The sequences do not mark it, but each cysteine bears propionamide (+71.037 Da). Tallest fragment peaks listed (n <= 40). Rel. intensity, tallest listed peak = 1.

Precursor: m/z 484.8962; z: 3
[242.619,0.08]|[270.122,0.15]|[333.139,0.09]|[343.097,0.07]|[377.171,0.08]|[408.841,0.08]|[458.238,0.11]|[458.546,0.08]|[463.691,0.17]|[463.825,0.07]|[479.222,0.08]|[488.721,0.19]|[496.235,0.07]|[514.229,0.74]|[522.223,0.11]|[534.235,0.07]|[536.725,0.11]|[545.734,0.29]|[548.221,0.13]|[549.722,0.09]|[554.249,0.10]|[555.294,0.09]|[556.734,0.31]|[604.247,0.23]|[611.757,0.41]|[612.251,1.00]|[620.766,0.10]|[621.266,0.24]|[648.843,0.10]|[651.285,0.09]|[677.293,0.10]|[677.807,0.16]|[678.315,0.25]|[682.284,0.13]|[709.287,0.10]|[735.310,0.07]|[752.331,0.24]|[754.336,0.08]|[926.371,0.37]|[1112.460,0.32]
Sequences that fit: {"VIQWCTHHKDD": "99%"}
Chemical formula: C63H93N19O19S | Mass error: +3.6 ppm | Explained intensity: 57% | Backbone bonds with an ion: 8 of 10 | Specificity: one end was not made by the enzyme | Order not fixed by the main ion series: K9-D11
Annotation: 377.17 y3 | 463.69 y7++ | 479.22 precursor-NH3+++ | 514.23 y4 | 548.22 y8-NH3++ | 556.73 y8++ | 611.76 y9-H2O++ | 612.25 y9-NH3++ | 620.77 y9++ | 651.29 y5 | 677.29 y10++ | 735.31 y6-NH3 | 752.33 y6 | 926.37 y7 | 1112.46 y8

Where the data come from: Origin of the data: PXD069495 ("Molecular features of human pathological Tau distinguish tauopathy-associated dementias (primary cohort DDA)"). The sample originates from Homo sapiens. Conditions of this sample: material: cerebral cortex; clinical group: chronic traumatic encephalopathy; extract: sarkosyl-insoluble fraction. Peptides were produced with trypsin as the protease. Tandem mass spectra were obtained on timsTOF Pro.